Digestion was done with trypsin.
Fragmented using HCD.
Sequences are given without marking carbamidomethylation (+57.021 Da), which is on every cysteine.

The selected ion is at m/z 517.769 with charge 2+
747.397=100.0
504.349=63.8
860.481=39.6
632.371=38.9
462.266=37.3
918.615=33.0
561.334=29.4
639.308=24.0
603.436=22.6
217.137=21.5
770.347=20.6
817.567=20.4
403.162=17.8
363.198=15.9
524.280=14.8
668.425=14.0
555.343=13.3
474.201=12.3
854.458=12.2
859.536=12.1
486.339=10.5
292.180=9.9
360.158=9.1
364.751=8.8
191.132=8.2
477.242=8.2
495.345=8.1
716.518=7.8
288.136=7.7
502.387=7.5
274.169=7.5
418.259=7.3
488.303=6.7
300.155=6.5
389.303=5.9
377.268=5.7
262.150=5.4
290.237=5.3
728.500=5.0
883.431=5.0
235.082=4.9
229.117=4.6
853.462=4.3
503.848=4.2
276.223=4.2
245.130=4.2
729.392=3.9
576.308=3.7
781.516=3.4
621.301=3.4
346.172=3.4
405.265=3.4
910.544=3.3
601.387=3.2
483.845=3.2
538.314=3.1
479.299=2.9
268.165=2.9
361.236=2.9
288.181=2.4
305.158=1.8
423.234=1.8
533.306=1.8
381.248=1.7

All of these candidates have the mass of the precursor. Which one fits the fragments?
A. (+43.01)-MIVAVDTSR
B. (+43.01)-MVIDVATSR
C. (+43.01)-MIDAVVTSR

C

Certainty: near certain
Fragment ions: 747.397 = y7, 860.481 = y8, 632.371 = y6, 462.266 = y4, 561.334 = y5, 403.162 = b3, 363.198 = y3, 474.201 = b4, 288.136 = b2, 300.155 = int(IDA), 262.150 = y2, 729.392 = y7-H2O, 346.172 = y3-NH3